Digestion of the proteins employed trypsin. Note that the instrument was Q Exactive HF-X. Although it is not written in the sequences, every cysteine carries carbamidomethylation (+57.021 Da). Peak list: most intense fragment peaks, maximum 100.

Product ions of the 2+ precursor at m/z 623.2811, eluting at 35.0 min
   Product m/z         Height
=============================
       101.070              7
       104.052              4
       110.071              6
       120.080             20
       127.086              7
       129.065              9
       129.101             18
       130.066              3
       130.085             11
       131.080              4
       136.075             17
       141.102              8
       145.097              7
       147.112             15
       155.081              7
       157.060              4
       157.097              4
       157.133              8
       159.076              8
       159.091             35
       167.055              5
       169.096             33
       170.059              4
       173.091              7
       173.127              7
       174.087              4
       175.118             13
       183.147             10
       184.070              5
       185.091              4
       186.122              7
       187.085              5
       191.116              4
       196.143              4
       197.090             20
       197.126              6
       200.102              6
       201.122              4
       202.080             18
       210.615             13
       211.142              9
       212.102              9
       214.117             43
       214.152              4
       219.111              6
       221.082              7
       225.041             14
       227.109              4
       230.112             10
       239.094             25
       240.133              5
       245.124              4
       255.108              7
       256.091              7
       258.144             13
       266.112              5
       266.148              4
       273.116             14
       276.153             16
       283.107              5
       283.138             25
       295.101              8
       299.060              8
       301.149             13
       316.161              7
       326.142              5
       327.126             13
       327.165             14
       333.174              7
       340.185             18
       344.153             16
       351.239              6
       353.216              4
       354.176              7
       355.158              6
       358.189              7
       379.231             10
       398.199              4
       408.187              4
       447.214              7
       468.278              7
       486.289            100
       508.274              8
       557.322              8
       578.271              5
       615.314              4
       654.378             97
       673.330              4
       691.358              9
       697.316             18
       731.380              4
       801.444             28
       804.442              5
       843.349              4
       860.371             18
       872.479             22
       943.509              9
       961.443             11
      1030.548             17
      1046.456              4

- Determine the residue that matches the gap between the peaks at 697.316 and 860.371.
  The separation is 163.055, consistent with tyrosine (Y) at residue mass 163.063.

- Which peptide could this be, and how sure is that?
  AGAWYSYNGEK (0.99)

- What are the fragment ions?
  101.070: a2; 129.065: b2; 129.101: y1-18; 130.085: y1-17; 136.075: immonium Y; 147.112: y1; 159.091: immonium W; 200.102: b3; 258.144: y2-18; 276.153: y2; 333.174: y3; 447.214: y4; 697.316: y6; 843.349: y7-17; 860.371: y7; 1046.456: y8

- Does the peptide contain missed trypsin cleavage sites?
  No missed sites.